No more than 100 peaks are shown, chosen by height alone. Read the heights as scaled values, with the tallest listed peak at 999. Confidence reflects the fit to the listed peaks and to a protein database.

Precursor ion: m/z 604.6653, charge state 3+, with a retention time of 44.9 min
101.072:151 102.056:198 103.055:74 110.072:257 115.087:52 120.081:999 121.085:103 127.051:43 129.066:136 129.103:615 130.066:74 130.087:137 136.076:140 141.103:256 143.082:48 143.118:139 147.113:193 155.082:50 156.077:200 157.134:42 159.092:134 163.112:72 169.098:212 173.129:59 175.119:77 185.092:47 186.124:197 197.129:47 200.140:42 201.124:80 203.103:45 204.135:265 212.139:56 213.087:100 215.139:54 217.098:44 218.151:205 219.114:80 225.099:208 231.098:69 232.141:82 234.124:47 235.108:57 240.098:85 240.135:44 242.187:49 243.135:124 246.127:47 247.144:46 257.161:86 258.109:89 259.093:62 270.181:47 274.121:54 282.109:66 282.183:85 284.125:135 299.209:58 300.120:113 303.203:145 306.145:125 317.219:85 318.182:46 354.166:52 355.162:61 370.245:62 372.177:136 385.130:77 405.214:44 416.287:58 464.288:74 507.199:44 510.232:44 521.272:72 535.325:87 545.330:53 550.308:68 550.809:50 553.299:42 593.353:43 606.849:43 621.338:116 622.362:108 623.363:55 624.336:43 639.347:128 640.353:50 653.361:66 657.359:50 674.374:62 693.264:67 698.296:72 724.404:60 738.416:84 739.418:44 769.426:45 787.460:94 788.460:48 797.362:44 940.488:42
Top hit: [Carbamidomethyl]-AKLPDAAATELEELVGK 85%
Chemical formula: C79H134N20O28
Calculated mass: 1810.9676 Da
Precursor mass error: +3.5 ppm
Explained intensity: 37%
Protein: Vitamin D-binding protein (GC, F6T0P6)
Position in protein: 442-458
Species: Equus caballus
Observed mass: 1810.974 Da
Order taken from the database: P4-A6, A8-E10
Ion assignments: 101.072 is a1, 102.056 is immonium E, 120.081 is b2-H2O(2+), 129.066 is b1, 129.103 is y1-H2O, 130.087 is y1-NH3, 147.113 is y1, 186.124 is y2-H2O, 204.135 is y2, 240.135 is b2-NH3, 257.161 is b2, 303.203 is y3, 318.182 is b6-H2O(2+), 370.245 is b3, 416.287 is y4, 545.330 is y5, 653.361 is b6, 674.374 is y6, 724.404 is b7, 787.460 is y7, 788.460 is y7 iso1

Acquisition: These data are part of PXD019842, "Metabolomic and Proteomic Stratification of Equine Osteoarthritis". The material is from Equus caballus. Experimental condition: material: synovial fluid; extract: native (no depletion). The protease used was trypsin. MS instrument: Q Exactive.